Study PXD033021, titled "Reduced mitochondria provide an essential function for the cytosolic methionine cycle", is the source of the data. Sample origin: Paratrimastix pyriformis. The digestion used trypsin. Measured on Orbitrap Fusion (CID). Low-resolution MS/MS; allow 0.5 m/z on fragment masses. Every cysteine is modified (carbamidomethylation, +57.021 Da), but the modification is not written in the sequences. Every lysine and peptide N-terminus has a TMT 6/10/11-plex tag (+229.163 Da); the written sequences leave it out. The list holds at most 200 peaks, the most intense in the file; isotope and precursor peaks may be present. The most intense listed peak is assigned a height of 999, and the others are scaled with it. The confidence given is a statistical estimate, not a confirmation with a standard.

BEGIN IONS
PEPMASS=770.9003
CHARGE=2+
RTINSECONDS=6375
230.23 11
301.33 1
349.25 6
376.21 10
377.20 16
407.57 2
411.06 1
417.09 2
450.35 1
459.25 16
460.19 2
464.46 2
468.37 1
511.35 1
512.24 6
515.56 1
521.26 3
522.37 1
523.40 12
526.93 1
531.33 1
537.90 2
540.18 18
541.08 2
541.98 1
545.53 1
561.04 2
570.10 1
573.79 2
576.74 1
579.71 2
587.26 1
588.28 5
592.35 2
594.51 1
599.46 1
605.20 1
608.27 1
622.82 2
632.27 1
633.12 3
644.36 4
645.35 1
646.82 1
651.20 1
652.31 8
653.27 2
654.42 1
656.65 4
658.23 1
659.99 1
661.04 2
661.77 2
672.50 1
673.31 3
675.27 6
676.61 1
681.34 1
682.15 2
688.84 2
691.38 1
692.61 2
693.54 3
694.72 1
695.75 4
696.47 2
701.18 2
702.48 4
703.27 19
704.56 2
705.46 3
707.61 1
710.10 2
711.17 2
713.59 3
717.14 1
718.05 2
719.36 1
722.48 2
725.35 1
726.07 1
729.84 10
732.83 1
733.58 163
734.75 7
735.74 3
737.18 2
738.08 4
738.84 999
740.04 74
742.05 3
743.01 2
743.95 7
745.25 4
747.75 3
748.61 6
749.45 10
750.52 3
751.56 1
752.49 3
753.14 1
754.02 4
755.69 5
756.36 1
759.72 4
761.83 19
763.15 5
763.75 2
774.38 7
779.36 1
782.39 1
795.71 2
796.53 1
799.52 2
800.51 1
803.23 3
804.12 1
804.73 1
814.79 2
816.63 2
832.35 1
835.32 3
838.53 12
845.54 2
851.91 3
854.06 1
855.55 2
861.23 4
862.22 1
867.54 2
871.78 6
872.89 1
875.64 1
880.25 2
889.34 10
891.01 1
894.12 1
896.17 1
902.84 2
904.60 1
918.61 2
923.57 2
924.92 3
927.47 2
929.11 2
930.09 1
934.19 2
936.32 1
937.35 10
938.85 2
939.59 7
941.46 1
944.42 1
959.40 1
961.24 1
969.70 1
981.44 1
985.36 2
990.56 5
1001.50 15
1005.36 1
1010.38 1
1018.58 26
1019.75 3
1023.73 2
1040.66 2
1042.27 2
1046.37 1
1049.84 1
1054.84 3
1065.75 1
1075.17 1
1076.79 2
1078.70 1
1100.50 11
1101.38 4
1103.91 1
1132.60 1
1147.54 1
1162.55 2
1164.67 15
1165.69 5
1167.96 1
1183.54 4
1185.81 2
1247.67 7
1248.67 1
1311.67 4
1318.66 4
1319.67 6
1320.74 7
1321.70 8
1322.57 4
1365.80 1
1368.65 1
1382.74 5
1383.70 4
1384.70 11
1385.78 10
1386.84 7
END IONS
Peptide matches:
#1 FYYWEM(ox)K, fairly confident, 90%
Modifications: oxidation on M6; Calculated mass: 1539.7838 Da; Explained intensity: 1%; Cleavages seen: 1 of 6; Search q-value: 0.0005; Protein: proline--tRNA ligase (PAPYR_8004, A0ABQ8UBN1); Stretches of unproven order: F1-E5, M6-K7
Fragment assignments: 1018.58: b5+; 1019.75: b5+ isotope